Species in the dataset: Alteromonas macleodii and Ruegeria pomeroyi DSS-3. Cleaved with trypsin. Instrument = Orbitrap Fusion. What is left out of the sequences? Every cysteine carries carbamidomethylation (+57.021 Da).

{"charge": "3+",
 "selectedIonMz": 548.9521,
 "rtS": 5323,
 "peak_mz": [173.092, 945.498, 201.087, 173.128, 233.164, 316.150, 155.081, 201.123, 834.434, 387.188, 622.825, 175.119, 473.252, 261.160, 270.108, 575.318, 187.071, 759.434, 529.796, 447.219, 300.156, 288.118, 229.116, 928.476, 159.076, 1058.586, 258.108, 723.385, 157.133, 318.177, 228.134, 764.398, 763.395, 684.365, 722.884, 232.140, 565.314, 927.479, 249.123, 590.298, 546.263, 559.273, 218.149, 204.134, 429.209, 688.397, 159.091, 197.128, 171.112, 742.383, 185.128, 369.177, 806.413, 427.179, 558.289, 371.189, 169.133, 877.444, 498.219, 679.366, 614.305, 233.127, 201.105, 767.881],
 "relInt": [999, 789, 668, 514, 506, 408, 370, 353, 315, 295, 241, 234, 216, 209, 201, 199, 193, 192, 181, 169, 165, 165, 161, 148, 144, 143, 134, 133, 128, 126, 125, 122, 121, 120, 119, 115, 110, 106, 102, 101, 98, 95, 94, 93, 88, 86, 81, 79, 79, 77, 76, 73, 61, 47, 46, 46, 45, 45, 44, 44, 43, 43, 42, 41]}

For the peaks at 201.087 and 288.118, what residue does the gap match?
The residue matching the gap of 87.031 is serine (S), residue mass 87.032.

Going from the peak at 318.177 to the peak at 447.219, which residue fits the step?
Gap 129.042: glutamate (E), residue mass 129.043.

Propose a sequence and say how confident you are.
AESLDAIGEALKENGK [firm, 99%]

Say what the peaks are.
157.133 is internal AI-CO, 159.076 is internal DA-CO, 171.112 is internal IG, 173.092 is a2, 173.128 is internal SL-CO, 185.128 is internal AI, 187.071 is internal DA, 201.087 is b2, 201.123 is internal SL, 204.134 is y2, 229.116 is internal LD, 258.108 is internal GEA, 270.108 is b3-H2O, 288.118 is b3, 300.156 is internal LDA, 316.150 is internal SLD, 318.177 is y3, 371.189 is internal AIGE, 387.188 is internal SLDA, 429.209 is y4-H2O, 447.219 is y4, 473.252 is y9^2, 498.219 is b5-H2O, 529.796 is y10^2, 558.289 is y5-NH3, 565.314 is y11^2, 575.318 is y5, 622.825 is y12^2, 679.366 is y13^2, 688.397 is y6, 722.884 is y14^2, 723.385 is y14^2 isotope, 759.434 is y7, 927.479 is y9-H2O, 928.476 is y9-NH3, 945.498 is y9, 1058.586 is y10

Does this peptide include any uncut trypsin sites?
Missed after K12; count 1.